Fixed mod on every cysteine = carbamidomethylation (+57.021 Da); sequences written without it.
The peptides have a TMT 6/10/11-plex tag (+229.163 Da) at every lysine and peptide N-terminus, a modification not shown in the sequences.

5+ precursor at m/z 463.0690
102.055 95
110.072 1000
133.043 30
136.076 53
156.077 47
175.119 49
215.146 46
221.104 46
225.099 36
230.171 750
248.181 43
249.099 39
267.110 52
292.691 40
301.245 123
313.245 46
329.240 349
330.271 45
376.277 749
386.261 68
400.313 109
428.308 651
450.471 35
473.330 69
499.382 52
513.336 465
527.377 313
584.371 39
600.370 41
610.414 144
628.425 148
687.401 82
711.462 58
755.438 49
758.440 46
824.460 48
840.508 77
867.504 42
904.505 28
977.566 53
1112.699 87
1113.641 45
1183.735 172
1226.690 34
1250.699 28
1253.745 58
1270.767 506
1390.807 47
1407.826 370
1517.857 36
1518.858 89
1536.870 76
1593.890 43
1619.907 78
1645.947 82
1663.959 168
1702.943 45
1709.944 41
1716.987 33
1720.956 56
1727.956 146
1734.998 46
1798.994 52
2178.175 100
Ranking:
1. VVVTM(+15.99)EHSAKGNAHK (confidence 99%)
Calculated mass: 2310.3087 Da | Precursor error: -0.0 ppm | Intensity explained: 86% | Backbone bonds with an ion: 13 of 14 | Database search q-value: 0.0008 | Protein: Succinyl-CoA:3-ketoacid coenzyme A transferase 1, mitochondrial (OXCT1, P55809) | Position in protein: 437-451 | Taxon: Homo sapiens | Precursor neutral mass: 2310.309 Da
What each peak is: 376.277 [y1 +K], 513.336 [y2 +H], 584.371 [y3 +A], 292.691 [y3++], 755.438 [y5 +GN], 1112.699 [y6 +K], 1183.735 [y7 +A], 1270.767 [y8 +S], 1407.826 [y9 +H], 1536.870 [y10 +E], 329.240 [b1 +V], 428.308 [b2 +V], 527.377 [b3 +V], 628.425 [b4 +T], 904.505 [b6 +M(+15.99)E], 1727.956 [b12], 1798.994 [b13 +A], 1253.745 [y8-NH3], 1390.807 [y9-NH3], 1518.858 [y10-H2O], 1619.907 [y11-CH4SO], 1720.956 [y12-CH4SO], 610.414 [b4-H2O], 711.462 [b5-CH4SO], 840.508 [b6-CH4SO], 977.566 [b7-CH4SO], 1663.959 [b12-CH4SO], 1709.944 [b12-H2O], 1734.998 [b13-CH4SO], 301.245 [a1], 400.313 [a2], 499.382 [a3], 225.099 [HS internal], 249.099 [EH-H2O internal], 267.110 [EH internal], 600.370 [AKGN internal], 102.055 [imm E], 110.072 [imm H], 230.171 [whole tag]

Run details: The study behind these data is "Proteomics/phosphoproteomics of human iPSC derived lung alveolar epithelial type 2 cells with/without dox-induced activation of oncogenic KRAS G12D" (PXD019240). Species sampled: Homo sapiens. Conditions of this sample: strain: iPSC line with NKX2-1 GFP and SFTPC tdTomato reporters; material: iPSC-derived alveolar epithelial type 2 cells; genotype: doxycycline-inducible KRAS G12D in AAVS1; extract: whole proteome; tmt mix: doxycycline vs vehicle. Protease: trypsin. The experiment used Q Exactive HF-X as its mass spectrometer. Multiply charged fragments may be listed at their singly charged m/z, since the data were charge-deconvoluted.